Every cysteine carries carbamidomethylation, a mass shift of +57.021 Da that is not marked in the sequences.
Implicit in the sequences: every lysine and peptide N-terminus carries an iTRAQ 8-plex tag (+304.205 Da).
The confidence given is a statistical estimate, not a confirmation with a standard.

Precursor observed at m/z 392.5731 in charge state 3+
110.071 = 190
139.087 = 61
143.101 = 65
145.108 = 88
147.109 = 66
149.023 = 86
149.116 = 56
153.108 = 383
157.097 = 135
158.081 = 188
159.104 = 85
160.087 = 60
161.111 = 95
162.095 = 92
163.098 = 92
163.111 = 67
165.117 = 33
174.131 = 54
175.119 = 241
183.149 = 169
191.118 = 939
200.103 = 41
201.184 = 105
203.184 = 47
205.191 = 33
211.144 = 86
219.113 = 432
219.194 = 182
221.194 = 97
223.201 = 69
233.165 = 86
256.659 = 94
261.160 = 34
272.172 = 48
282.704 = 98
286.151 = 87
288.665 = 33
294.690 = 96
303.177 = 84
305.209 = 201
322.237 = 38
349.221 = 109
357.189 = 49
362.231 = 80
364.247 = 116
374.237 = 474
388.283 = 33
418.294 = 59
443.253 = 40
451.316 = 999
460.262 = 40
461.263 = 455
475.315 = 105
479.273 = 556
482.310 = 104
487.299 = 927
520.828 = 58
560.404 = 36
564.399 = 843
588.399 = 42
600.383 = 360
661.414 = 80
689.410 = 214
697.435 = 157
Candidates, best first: {"SSPLLAQR": "firm"}
Molecular formula: C44[13C]7H90N15[15N]O15 | Theoretical neutral mass: 1174.6977 Da | Cleavages seen: 5 of 7 | From protein: Transmembrane protein (PTTT1_LOCUS18944, A0A8J9SUI1) | Observed mass: 1174.697 Da | Order not shown by the fragments: S1-S2, L5-A6
Assigned peaks: 487.299 is y4; 479.273 is b2; 461.263 is b2-H2O; 600.383 is y5; 175.119 is y1; 689.410 is b4; 697.435 is y6; 364.247 is a1; 349.221 is y6++; 286.151 is y2-NH3; 303.177 is y2; 661.414 is a4; 357.189 is y3-NH3

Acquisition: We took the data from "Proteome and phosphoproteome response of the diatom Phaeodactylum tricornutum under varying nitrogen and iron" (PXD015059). The sample was prepared from Phaeodactylum tricornutum. Digestion protease: trypsin. Instrument used: LTQ Orbitrap Velos.